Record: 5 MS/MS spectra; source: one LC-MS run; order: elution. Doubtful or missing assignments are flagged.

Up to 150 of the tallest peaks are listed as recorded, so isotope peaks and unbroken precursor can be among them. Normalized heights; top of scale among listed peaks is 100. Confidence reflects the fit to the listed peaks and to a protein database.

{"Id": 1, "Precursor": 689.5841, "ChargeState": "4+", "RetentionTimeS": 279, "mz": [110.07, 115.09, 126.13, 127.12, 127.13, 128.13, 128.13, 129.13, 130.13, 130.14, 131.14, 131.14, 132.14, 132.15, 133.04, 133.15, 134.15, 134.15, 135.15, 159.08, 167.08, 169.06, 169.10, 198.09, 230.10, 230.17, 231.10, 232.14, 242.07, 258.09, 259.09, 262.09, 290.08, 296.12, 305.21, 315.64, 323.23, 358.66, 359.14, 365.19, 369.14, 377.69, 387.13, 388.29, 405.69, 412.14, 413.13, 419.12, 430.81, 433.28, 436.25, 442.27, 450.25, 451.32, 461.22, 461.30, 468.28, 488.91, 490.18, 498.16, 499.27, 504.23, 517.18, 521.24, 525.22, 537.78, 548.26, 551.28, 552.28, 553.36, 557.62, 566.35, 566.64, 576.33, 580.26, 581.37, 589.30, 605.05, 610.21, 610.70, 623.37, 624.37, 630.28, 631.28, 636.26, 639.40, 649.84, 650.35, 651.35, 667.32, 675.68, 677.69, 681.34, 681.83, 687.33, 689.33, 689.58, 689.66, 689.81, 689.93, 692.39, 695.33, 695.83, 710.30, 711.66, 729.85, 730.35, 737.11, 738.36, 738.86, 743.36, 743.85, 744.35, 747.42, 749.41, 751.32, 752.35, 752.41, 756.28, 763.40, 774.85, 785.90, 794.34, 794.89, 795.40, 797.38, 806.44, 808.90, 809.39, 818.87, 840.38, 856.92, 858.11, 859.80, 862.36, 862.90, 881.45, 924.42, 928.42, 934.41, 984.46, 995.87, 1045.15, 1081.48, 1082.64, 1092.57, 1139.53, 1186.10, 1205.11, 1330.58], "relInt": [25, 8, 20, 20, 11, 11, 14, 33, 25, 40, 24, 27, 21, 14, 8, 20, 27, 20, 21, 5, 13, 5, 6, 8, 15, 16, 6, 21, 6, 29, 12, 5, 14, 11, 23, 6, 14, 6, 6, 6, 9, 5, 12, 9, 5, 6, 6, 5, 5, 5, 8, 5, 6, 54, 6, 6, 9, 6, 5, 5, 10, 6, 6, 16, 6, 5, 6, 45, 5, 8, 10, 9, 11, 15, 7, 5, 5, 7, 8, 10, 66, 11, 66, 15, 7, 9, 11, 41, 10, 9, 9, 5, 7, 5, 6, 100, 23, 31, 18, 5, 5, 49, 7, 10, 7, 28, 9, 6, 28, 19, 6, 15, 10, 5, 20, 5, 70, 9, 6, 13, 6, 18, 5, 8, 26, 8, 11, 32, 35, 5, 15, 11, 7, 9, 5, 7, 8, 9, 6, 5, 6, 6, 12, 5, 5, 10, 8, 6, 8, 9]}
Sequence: (tmtpro)-MDVVGTGQC(cam)HNIPC(cam)EEGDK(tmtpro) isolated at M+1, 0.99
Matched intensity: 53%
Annotated peaks: imm H (110.07), tag reporter (126.13), tag reporter (127.12), tag reporter (127.13), tag reporter (128.13), tag reporter (128.13), tag reporter (129.13), tag reporter (130.13), tag reporter (130.14), tag reporter (131.14), tag reporter (131.14), tag reporter (132.14), tag reporter (132.15), imm C(cam) (133.04), tag reporter (133.15), tag reporter (134.15), tag reporter (134.15), tag reporter (135.15), tag ion (305.21), HNI internal (365.19), PC(cam)E internal (387.13), C(cam)HN internal (412.14), C(cam)EE internal (419.12), b1+ (436.25), y1+ (451.32), y6++ (521.24), C(cam)HNI internal (525.22), b2+ (551.28), b2+ isotope (552.28), y2+ (566.35), y3+ (623.37), y3+ isotope (624.37), b3+ (650.35), b3+ isotope (651.35), p++++ (689.33), p++++ isotope (689.58), b10++ (695.33), b10++ isotope (695.83), b11-NH3++ (743.85), b11-NH3++ isotope (744.35), b4+ (749.41), b11++ (752.35), y4+ (752.41), b5+ (806.44), b12++ (808.90), b12++ isotope (809.39), y5+ (881.45), y13++ (924.42), b14-H2O++ (928.42), b8+ (1092.57)

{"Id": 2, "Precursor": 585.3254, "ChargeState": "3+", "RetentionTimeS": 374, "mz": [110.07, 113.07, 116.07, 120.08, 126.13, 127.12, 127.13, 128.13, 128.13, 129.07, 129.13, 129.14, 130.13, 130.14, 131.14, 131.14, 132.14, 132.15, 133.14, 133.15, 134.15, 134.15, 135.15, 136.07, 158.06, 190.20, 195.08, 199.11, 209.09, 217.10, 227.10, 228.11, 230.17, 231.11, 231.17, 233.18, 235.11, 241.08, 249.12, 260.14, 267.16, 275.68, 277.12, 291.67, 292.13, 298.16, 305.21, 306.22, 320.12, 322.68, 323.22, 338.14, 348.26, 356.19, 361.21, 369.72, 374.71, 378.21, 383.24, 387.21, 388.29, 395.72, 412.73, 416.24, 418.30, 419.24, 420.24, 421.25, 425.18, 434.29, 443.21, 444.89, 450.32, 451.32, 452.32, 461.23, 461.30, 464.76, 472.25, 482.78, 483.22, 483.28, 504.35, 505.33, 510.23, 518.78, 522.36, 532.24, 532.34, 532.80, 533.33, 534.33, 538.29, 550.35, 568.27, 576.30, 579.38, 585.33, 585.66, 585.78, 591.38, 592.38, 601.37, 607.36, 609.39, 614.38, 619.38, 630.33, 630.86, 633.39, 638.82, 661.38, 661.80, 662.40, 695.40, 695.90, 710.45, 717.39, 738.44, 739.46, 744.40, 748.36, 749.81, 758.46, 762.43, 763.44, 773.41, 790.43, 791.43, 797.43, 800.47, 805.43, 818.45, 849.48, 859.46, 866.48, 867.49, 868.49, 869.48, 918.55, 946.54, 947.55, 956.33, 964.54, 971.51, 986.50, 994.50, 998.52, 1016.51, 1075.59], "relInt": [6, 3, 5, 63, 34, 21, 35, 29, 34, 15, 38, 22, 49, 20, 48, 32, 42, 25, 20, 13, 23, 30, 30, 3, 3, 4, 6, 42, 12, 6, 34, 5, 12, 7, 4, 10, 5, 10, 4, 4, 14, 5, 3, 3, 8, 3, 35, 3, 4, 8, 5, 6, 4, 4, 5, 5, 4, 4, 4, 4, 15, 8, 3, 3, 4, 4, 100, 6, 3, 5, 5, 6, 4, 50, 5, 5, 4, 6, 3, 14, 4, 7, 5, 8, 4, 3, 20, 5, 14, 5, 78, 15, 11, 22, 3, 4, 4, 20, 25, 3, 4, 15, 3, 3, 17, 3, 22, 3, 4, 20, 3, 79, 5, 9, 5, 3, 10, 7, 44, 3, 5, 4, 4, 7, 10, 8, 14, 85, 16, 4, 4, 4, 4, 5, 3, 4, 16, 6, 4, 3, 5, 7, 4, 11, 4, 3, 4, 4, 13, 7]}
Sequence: (tmtpro)-DLQEPEFS(-h2o)AK(tmtpro), 0.50
Annotated peaks: imm F (120.08), tag reporter (126.13), tag reporter (127.12), tag reporter (127.13), tag reporter (128.13), tag reporter (128.13), tag reporter (129.13), tag reporter (129.14), tag reporter (130.13), tag reporter (130.14), tag reporter (131.14), tag reporter (131.14), tag reporter (132.14), tag reporter (132.15), tag reporter (133.14), tag reporter (133.15), tag reporter (134.15), tag reporter (134.15), tag reporter (135.15), EP-CO internal (199.11), EP-H2O internal (209.09), FS(-h2o) internal (217.10), EP internal (227.10), EP internal isotope (228.11), EF-CO internal (249.12), EF internal (277.12), tag ion (305.21), tag ion isotope (306.22), y4-NH3++ (361.21), y4++ (369.72), b1+ (420.24), b1+ isotope (421.25), y1-NH3+ (434.29), y1+ (451.32), y1+ isotope (452.32), y6++ (482.78), y6++ isotope (483.28), y2-H2O+ (504.35), a2+ (505.33), y2+ (522.36), b2+ (533.33), b2+ isotope (534.33), y7-H2O++ (538.29), p+++ (585.33), p+++ isotope (585.66), y3+ (591.38), a3+ (633.39), b3+ (661.38), y4+ (738.44), a4+ (762.43), a4+ isotope (763.44), b4-NH3+ (773.41), b4+ (790.43), b4+ isotope (791.43), y5-H2O+ (849.48), y5+ (867.49), y5+ isotope (868.49), y5+ 2nd isotope (869.48), y6-H2O+ (946.54), y6+ (964.54), b6-H2O+ (998.52), b6+ (1016.51), y7-H2O+ (1075.59)

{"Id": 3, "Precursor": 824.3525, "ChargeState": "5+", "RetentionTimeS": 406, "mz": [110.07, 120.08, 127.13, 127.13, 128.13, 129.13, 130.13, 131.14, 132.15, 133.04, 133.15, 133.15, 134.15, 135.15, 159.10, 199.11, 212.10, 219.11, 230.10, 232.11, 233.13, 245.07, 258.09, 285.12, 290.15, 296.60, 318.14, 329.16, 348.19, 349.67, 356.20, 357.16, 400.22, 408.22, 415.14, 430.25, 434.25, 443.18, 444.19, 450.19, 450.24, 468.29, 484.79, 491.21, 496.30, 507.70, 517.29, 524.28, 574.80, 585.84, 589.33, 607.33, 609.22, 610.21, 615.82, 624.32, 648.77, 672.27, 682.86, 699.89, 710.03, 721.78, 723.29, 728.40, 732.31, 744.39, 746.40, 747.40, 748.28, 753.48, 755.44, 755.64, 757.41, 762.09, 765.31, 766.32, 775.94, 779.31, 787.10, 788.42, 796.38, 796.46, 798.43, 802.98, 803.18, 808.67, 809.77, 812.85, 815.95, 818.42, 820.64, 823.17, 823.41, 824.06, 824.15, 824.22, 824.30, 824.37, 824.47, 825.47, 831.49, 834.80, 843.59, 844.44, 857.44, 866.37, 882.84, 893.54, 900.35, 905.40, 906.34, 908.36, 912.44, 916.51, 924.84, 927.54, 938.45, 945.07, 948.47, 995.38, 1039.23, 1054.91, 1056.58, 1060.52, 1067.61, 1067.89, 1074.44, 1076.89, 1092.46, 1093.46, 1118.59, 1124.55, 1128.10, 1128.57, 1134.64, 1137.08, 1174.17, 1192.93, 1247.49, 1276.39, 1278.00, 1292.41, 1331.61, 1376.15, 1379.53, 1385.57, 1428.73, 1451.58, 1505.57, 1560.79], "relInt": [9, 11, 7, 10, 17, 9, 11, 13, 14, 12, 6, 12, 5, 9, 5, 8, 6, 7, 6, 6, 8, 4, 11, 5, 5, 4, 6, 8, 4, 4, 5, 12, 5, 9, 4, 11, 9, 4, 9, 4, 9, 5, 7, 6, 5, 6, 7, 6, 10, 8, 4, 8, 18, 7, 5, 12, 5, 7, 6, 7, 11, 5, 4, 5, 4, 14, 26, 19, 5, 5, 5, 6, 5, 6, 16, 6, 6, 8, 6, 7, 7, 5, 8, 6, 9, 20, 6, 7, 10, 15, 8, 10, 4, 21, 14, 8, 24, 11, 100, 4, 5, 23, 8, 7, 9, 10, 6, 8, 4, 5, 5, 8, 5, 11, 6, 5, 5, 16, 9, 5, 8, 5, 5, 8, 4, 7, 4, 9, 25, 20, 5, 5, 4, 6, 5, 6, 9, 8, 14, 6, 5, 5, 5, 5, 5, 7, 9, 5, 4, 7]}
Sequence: (tmtpro)-ETPNLGPYSPC(cam)VLC(cam)AC(cam)N(deam)GHSETC(cam)DPETGVC(cam)NC(cam)R isolated at M+1, 0.70 or (tmtpro)-ETPNLGPYSPC(cam)VLC(cam)AC(cam)NGHSETC(cam)DPETGVC(cam)NC(cam)R isolated at M+2, 0.20
The 1 Da shift has two readings: isotope or deamidation.
Annotated peaks, taking the likeliest candidate: imm H (110.07), tag reporter (127.13), tag reporter (127.13), tag reporter (128.13), tag reporter (129.13), tag reporter (130.13), tag reporter (131.14), tag reporter (132.15), imm C(cam) (133.04), tag reporter (133.15), tag reporter (133.15), tag reporter (134.15), tag reporter (135.15), y4-NH3++ (296.60), b1+ (434.25), b2-H2O+ (517.29), y4+ (609.22), b4-H2O+ (728.40), b4+ (746.40), b4+ isotope (747.40), y6-NH3+ (748.28), y6+ (765.31), p^5 (824.15), y7+ (866.37), b6+ (916.51), y9-H2O+ (1074.44), y9+ (1092.46), y9+ isotope (1093.46), y20++ (1192.93)

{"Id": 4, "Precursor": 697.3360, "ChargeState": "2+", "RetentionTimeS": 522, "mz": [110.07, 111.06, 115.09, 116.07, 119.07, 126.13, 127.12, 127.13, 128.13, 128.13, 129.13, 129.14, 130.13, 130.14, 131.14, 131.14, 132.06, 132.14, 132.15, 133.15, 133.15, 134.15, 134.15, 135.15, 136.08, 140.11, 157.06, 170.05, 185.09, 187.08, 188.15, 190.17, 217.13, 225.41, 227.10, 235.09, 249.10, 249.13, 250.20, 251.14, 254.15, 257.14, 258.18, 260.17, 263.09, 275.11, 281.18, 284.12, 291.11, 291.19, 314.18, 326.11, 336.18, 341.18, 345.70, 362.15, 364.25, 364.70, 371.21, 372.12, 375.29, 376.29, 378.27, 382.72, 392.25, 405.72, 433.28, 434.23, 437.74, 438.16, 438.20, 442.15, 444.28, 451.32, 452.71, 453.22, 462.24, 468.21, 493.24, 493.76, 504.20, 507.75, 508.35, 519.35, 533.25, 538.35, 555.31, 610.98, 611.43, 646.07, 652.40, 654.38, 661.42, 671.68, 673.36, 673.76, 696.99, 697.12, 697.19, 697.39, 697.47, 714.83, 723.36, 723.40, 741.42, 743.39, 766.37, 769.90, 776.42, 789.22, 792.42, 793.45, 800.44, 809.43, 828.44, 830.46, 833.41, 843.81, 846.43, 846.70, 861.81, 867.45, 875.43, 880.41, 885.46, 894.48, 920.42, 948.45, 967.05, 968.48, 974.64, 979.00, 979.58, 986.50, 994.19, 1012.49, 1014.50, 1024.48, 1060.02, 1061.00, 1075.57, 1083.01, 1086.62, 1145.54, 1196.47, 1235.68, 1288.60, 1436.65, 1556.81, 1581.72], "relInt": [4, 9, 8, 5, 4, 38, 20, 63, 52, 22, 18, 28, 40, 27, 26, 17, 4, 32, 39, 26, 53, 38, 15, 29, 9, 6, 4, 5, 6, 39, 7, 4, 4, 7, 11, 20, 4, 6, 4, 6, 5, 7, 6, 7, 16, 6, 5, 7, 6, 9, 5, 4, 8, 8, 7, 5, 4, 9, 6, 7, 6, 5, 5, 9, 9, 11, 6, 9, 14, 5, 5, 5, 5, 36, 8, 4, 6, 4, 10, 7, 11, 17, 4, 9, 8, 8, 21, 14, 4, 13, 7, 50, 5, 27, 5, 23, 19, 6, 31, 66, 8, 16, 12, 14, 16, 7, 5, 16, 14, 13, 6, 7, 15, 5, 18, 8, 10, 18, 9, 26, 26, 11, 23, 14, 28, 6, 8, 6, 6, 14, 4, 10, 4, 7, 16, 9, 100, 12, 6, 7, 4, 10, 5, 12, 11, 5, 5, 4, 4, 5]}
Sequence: (tmtpro)-SYVSSGEMMV, 0.99
Matched intensity: 44%; Termini: one end was not made by the enzyme
Annotated peaks: tag reporter (126.13), tag reporter (127.12), tag reporter (127.13), tag reporter (128.13), tag reporter (128.13), tag reporter (129.13), tag reporter (129.14), tag reporter (130.13), tag reporter (130.14), tag reporter (131.14), tag reporter (131.14), tag reporter (132.14), tag reporter (132.15), tag reporter (133.15), tag reporter (133.15), tag reporter (134.15), tag reporter (134.15), tag reporter (135.15), imm Y (136.08), a1+ (364.25), b1+ (392.25), b2+ (555.31), b3+ (654.38), b4-H2O+ (723.40), b4+ (741.42), a5+ (800.44), b5+ (828.44), b6-H2O+ (867.45), b6+ (885.46), a7+ (986.50), b7+ (1014.50), b8+ (1145.54)

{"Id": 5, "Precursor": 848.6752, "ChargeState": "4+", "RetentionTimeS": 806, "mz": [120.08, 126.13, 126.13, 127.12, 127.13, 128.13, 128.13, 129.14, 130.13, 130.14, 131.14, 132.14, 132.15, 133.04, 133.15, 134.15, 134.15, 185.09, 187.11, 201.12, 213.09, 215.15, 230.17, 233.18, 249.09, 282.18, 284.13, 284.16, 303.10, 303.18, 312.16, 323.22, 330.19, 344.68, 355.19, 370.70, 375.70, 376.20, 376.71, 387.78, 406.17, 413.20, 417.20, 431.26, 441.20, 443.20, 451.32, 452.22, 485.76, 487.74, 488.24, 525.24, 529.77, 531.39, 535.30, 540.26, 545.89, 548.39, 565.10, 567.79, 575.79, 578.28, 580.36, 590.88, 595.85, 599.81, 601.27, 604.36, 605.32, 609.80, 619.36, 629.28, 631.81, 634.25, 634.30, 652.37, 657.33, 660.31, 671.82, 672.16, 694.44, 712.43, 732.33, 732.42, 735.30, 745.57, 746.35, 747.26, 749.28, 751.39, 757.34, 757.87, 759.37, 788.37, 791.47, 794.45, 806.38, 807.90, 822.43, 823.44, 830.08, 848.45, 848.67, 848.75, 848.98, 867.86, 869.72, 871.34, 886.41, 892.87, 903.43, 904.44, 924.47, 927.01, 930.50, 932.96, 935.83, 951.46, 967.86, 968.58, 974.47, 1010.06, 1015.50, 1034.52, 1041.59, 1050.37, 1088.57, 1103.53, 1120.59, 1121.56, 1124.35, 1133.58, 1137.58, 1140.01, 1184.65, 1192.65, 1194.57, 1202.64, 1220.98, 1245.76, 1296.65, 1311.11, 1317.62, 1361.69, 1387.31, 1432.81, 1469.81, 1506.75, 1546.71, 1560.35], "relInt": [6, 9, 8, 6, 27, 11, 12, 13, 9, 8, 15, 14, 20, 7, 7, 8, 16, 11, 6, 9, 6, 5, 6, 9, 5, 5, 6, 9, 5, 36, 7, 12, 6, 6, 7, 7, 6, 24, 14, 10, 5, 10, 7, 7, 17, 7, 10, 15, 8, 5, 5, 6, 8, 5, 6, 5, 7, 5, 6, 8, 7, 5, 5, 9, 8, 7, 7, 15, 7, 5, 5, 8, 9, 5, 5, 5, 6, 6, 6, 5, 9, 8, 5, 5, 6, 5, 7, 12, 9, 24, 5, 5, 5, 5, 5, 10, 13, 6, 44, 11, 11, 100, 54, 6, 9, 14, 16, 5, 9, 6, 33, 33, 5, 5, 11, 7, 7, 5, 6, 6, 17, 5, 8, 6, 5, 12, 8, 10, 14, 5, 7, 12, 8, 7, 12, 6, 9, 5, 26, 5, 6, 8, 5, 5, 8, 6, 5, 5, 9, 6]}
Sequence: (tmtpro)-AEVM(ox)APDVEVSLPSVETDVQAPGSMLDGAR isolated at M+1, 0.90
Matched intensity: 38%
Annotated peaks: tag reporter (126.13), tag reporter (126.13), tag reporter (127.12), tag reporter (127.13), tag reporter (128.13), tag reporter (128.13), tag reporter (129.14), tag reporter (130.13), tag reporter (130.14), tag reporter (131.14), tag reporter (132.14), tag reporter (132.15), tag reporter (133.15), tag reporter (134.15), tag reporter (134.15), APD internal (284.13), PSV internal (284.16), y3+ (303.18), PDV internal (312.16), PSVE internal (413.20), SVET internal (417.20), PDVE internal (441.20), y9++ (452.22), y10++ (487.74), y10++ isotope (488.24), PGSMLD internal (601.27), b3+ (604.36), PSVETD internal (629.28), y7-NH3+ (732.33), b4+ (751.39), y8-H2O+ (788.37), y8+ (806.38), b5+ (822.43), b5+ isotope (823.44), y9-NH3+ (886.41), y9+ (903.43), y9+ isotope (904.44), y10+ (974.47), y20++ (1015.50), b7+ (1034.52), b8+ (1133.58), b10+ (1361.69), y15+ (1546.71)

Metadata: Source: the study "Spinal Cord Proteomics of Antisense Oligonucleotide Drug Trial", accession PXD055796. Sample organism: Homo sapiens. Urea lysis, LysC/trypsin digestion, HLB desalting, TMT labelling with a pooled internal standard per batch, high-pH reversed-phase offline fractionation, nano C18 180-min gradient, data-dependent HCD MS/MS on Orbitrap Astral. Sample details: run type: fraction series; material: spinal cord tissue; extract: high-pH reversed-phase peptide fraction; fraction: 60. The proteins underwent trypsin digestion. Acquisition details: instrument Orbitrap Astral, fragmentation HCD.